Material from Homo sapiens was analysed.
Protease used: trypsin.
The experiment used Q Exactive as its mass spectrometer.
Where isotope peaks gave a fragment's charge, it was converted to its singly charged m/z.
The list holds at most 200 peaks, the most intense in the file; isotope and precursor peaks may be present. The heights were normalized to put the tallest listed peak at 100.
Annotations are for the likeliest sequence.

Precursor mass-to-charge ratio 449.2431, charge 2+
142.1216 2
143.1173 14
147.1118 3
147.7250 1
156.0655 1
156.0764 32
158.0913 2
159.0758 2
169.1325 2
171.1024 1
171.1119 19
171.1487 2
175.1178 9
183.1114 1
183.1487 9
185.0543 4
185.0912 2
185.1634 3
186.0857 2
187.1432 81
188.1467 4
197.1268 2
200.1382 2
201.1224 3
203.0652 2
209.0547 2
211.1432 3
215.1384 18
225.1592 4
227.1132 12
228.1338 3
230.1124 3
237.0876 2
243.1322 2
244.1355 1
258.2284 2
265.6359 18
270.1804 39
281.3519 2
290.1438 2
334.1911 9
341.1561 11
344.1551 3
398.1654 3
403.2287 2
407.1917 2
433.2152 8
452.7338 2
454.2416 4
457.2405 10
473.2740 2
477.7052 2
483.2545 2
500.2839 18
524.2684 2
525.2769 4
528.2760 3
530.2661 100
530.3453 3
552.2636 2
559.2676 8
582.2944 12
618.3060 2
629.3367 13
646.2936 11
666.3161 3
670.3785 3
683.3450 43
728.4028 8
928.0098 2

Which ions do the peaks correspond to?
156.0764 -> y_1, 187.1432 -> a_2, 188.1467 -> a_2 isotope, 197.1268 -> b_2-H2O, 215.1384 -> b_2, 227.1132 -> y_2, 230.1124 -> internal TGA, 341.1561 -> y_3, 454.2416 -> y_4, 525.2769 -> y_5, 582.2944 -> y_6, 666.3161 -> y_7-NH3, 683.3450 -> y_7

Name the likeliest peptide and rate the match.
TLTGALNAH, 99%

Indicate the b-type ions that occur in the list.
b2.

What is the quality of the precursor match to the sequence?
The calculated m/z is 449.2431, so the error is +0.1 ppm.